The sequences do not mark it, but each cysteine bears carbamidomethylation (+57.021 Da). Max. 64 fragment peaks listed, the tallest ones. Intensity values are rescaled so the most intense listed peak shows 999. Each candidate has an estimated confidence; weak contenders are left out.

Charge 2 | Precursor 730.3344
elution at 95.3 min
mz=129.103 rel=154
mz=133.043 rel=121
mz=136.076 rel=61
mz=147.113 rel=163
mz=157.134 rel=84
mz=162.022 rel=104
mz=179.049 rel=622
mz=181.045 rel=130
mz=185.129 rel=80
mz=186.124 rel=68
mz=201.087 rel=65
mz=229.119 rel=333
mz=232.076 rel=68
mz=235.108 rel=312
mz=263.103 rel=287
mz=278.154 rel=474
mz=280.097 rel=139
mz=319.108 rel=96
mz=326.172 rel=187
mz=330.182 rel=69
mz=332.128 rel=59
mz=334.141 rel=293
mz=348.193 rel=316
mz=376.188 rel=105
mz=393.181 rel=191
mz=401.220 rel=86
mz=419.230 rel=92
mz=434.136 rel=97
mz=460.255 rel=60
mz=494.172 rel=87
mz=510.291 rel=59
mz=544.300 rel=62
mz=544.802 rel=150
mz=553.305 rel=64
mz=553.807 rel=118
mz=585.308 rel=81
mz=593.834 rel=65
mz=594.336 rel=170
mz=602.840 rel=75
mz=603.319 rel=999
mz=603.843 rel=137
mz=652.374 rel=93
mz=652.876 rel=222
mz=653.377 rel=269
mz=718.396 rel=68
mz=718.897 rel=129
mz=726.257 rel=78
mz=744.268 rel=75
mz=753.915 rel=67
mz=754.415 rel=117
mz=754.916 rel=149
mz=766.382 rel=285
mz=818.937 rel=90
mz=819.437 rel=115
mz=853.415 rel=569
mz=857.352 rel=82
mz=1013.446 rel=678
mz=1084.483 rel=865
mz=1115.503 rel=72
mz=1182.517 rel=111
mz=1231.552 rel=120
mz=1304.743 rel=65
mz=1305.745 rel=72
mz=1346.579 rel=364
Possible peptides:
  IN(+0.98)FACSYPLDMK	99%
Molecular formula: C65H98N14O20S2 | Explained intensity: 63% | Bond coverage: 10 of 11 | Protein match: Uromodulin (UMOD, P07911) | Position in protein: 421-432 | Protein's organism: Homo sapiens | Observed mass: 1458.654 Da | Residues the ladder does not order: P8-L9
Peak identities: y1-H2O+ (129.103) | imm(C(cam)) (133.043) | imm(Y) (136.076) | y1+ (147.113) | b2+ (229.119) | internal AC (232.076) | internal N(+0.98)F-CO (235.108) | internal N(+0.98)F (263.103) | y2+ (278.154) | internal ACS (319.108) | internal PLD (326.172) | internal N(+0.98)FA (334.141) | a3+ (348.193) | b3+ (376.188) | y3+ (393.181) | internal N(+0.98)FAC (494.172) | y5-H2O+ (585.308) | y5+ (603.319) | y6+ (766.382) | y7+ (853.415) | b7+ (857.352) | y8+ (1013.446) | y9+ (1084.483) | b10+ (1182.517) | y10+ (1231.552) | y11+ (1346.579)

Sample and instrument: Taxonomy: Homo sapiens. Experimental condition: method: Orbitrap Fusion Lumos, trypsin digest, EThcD. Protease for the digest: trypsin. The spectra were recorded with HCD fragmentation.